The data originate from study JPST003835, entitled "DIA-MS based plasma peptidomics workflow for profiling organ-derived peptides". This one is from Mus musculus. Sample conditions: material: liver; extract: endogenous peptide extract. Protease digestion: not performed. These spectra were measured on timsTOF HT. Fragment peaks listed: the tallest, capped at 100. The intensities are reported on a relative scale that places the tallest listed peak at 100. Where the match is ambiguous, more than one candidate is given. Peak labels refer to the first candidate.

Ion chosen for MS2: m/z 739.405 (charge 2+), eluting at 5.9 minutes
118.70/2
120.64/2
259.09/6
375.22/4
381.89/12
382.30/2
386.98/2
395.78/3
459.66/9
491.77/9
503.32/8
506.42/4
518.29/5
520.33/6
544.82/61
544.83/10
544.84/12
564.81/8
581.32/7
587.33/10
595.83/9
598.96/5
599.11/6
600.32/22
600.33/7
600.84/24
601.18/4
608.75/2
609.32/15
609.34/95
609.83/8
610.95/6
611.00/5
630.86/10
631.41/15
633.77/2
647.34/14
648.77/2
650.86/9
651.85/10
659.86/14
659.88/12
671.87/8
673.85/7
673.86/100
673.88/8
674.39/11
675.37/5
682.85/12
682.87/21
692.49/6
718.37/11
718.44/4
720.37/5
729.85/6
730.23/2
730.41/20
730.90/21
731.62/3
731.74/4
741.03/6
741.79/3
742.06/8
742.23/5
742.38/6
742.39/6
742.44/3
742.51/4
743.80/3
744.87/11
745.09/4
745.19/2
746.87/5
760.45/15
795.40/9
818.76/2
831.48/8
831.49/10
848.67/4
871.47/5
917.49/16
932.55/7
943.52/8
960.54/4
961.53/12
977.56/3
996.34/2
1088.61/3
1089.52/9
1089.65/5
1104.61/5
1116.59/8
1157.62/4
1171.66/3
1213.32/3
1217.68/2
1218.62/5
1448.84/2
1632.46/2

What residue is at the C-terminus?
Leucine or isoleucine, written L/I.

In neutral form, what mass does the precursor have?
1476.795 Da, the result of (m/z minus 1.00728) times 2.

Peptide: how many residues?
Residues: 12.

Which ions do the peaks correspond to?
[(518.29, "y4"), (647.34, "y5 +E"), (718.37, "y6 +A"), (375.22, "b3 +AFR"), (503.32, "b4 +K"), (631.41, "b5 +K"), (760.45, "b6 +E"), (831.48, "b7 +A"), (960.54, "b8 +E"), (1088.61, "b9 +K"), (544.82, "b9 2+"), (1217.68, "b10 +E"), (609.34, "b10 2+"), (673.86, "b11 2+ +E"), (742.44, "b6-H2O"), (943.52, "b8-NH3"), (600.33, "b10-H2O 2+"), (600.84, "b10-NH3 2+"), (730.41, "parent-H2O 2+"), (730.90, "parent-NH3 2+"), (259.09, "internal EE")]

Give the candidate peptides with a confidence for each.
AFRKKEAEKEEL 99%

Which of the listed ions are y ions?
y4, y5 and y6.

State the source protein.
Endoplasmic reticulum resident protein 29 (Erp29, P57759), residues 251 to 262.

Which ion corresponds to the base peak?
That's b11 2+ at m/z 673.86, in other words the first 11 residues (AFRKKEAEKEE), charge 2+.

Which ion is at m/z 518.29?
m/z 518.29 is labelled y4, which refers to the last 4 residues (KEEL), charge 1+.